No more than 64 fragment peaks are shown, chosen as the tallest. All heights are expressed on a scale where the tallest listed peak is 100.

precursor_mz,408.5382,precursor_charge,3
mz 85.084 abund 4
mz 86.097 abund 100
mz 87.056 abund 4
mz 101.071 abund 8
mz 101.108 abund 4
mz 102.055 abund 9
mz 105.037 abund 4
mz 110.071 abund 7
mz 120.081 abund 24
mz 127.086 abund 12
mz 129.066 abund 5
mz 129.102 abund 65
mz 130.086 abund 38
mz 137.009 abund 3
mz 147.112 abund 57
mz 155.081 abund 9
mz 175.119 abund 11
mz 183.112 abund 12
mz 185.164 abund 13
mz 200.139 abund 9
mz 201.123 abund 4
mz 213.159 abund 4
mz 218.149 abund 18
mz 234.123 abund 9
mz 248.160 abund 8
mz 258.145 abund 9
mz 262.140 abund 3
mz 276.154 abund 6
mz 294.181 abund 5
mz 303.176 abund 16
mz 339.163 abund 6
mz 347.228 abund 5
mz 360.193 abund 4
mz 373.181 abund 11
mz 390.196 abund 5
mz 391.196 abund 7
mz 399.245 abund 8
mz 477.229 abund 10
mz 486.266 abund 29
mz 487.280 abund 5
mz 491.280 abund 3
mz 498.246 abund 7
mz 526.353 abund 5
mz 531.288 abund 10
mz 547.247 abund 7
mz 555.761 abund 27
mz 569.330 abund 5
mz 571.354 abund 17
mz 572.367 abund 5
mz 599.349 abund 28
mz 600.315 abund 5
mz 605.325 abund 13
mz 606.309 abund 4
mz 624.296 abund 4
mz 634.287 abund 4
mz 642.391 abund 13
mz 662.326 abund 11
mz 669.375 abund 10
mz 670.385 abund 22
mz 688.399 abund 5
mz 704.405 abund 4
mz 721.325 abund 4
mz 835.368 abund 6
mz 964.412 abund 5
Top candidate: IDRTNFSNEK (0.99)
Explained intensity: 54%
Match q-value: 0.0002
From protein: Acylphosphatase (ACYP2, A0A1D5RJS7)
Location: 104-113
Measured neutral mass: 1222.593 Da
Residues whose order the peaks leave open: R3-T4
Interpreted peaks: 86.10 (imm. L/I), 87.06 (imm. N), 101.11 (imm. K), 102.06 (imm. E), 120.08 (imm. F), 129.10 (y1-H2O), 130.09 (y1-NH3), 147.11 (y1), 201.12 (a2), 258.15 (y2-H2O), 276.15 (y2), 373.18 (int DRT), 390.20 (y3), 477.23 (y4), 486.27 (b4), 498.25 (y8²⁺), 547.25 (y9-NH3²⁺), 555.76 (y9²⁺), 600.32 (b5), 624.30 (y5)

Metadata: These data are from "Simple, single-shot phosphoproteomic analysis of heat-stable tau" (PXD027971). Species in the dataset: Macaca mulatta and Rattus norvegicus. Conditions of this sample: material: dorsolateral prefrontal cortex; time: 15.5 years of age; age group: young; extract: heat-stable fraction, total lysate (unenriched). Proteins were subjected to digestion with trypsin. Data acquired on Q Exactive.